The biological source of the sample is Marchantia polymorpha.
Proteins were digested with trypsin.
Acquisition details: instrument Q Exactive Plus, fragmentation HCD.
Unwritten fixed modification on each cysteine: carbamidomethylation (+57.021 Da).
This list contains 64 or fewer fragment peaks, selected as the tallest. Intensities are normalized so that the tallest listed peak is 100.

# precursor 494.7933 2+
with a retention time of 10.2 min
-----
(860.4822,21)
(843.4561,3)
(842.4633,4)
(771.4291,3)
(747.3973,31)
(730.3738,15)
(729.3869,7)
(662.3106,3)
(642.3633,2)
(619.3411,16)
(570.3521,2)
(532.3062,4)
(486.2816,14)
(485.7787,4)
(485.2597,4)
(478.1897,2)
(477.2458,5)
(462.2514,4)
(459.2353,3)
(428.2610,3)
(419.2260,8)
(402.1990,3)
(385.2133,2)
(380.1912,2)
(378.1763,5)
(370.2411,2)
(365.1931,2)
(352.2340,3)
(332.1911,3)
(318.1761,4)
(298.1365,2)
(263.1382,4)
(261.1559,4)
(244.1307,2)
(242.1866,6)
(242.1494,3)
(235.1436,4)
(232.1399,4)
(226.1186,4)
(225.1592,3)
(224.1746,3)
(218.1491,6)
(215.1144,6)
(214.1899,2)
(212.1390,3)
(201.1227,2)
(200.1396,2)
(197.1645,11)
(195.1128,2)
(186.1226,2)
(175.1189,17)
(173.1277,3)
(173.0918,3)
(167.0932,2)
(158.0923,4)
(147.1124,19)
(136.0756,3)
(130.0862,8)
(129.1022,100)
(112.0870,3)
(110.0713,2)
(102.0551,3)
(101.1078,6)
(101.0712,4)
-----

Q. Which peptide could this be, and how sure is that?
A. KIQSLSNAK, probability 0.99

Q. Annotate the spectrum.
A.
101.0712 Imm-Q
101.1078 a(1)
129.1022 y(1)-H2O
130.0862 y(1)-NH3
147.1124 y(1)
200.1396 y(2)-H2O
201.1227 y(2)-NH3
214.1899 a(2)
218.1491 y(2)
224.1746 b(2)-H2O
225.1592 b(2)-NH3
242.1494 int IQ
242.1866 b(2)
332.1911 y(3)
352.2340 b(3)-H2O
365.1931 y(7)-H2O++
370.2411 b(3)
402.1990 y(4)-NH3
419.2260 y(4)
485.7787 precursor-H2O++
486.2816 precursor-NH3++
532.3062 y(5)
570.3521 b(5)
619.3411 y(6)
729.3869 y(7)-H2O
730.3738 y(7)-NH3
747.3973 y(7)
771.4291 b(7)
842.4633 b(8)
843.4561 y(8)-NH3
860.4822 y(8)

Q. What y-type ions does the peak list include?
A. y1, y2, y3, y4, y5, y6, y7 and y8.

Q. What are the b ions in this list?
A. b2, b3, b5, b7 and b8.

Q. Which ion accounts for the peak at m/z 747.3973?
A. m/z 747.3973: y(7), the last 7 residues (QSLSNAK), charge 1+.

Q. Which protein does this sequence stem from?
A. ATP synthase delta chain, chloroplastic (AXG93_1356s1050, A0A176WST2), residues 371 to 379; number of other genes with the same peptide: 1.